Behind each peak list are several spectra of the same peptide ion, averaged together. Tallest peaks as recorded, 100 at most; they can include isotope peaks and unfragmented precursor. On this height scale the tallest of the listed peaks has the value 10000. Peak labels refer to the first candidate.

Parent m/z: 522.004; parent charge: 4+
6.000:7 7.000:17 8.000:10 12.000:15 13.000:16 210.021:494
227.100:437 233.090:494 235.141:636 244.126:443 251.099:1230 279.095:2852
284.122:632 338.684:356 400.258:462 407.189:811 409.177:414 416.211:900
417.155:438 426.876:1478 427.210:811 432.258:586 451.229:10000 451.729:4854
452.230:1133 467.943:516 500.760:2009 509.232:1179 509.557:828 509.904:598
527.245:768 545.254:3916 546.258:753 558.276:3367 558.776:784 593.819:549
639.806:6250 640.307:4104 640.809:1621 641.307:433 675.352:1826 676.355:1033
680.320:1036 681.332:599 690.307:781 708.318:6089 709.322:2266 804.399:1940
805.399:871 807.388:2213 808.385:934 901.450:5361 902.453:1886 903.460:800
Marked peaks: 227.100 = b2-NH3 | 244.126 = b2 | 251.099 = internal YD-CO | 279.095 = internal YD | 284.122 = internal PEG | 416.211 = b4 | 417.155 = internal DTAE | 426.876 = y10^3 | 427.210 = y10^3+i | 432.258 = y3 | 451.229 = y7^2 | 451.729 = y7^2+i | 452.230 = y7^2+2i | 500.760 = y8^2 | 527.245 = b5-H2O | 545.254 = b5 | 546.258 = b5+i | 558.276 = y9^2 | 558.776 = y9^2+i | 639.806 = y10^2 | 640.307 = y10^2+i | 640.809 = y10^2+2i | 641.307 = y10^2+3i | 675.352 = y5 | 676.355 = y5+i | 680.320 = a6 | 681.332 = a6+i | 690.307 = b6-H2O | 708.318 = b6 | 709.322 = b6+i | 804.399 = y6 | 805.399 = y6+i | 807.388 = b7 | 808.385 = b7+i | 901.450 = y7 | 902.453 = y7+i | 903.460 = y7+2i
Interpretation: KDTAEYVYDVPEGWKER, firm, 99%
PTMs: none | Chemical formula: C94H137N23O31 | Backbone bonds with an ion: 11 of 16 | Stretches of unproven order: K1-D2, T3-A4, G13-W14, K15-R17

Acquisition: The sample was sourced from Zea mays. These are CID spectra.